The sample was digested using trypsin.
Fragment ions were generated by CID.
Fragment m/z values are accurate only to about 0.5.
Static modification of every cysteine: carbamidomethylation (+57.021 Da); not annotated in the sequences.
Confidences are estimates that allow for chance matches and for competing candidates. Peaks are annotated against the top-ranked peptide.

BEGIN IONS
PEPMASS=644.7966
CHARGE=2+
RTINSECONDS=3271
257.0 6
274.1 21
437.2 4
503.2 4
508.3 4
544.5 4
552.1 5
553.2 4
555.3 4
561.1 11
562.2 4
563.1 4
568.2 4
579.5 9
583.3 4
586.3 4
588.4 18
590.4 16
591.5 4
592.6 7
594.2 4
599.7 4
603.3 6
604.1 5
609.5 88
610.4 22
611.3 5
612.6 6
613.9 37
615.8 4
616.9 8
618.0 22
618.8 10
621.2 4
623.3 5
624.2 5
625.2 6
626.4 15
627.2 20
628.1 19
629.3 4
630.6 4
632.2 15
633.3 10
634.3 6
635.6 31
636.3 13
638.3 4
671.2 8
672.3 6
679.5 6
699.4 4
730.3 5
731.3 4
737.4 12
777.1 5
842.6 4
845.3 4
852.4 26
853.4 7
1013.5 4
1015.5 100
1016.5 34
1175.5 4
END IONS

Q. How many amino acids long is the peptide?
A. It contains 10 residues.

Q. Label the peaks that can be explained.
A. 503.2 y4 | 590.4 y5 +S | 737.4 y6 +F | 852.4 y7 +D | 1015.5 y8 +Y | 508.3 y8²⁺ | 1175.5 y9 +C | 588.4 y9²⁺ | 274.1 b2 +LC | 437.2 b3 +Y | 552.1 b4 +D | 699.4 b5 +F | 1013.5 b8 +SNL | 579.5 y9-H2O²⁺ | 635.6 precursor-H2O²⁺ | 591.5 y5 iso1 | 853.4 y7 iso1 | 1016.5 y8 iso1

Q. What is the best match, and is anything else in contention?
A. LCYDFSNLEK, very strong, 99%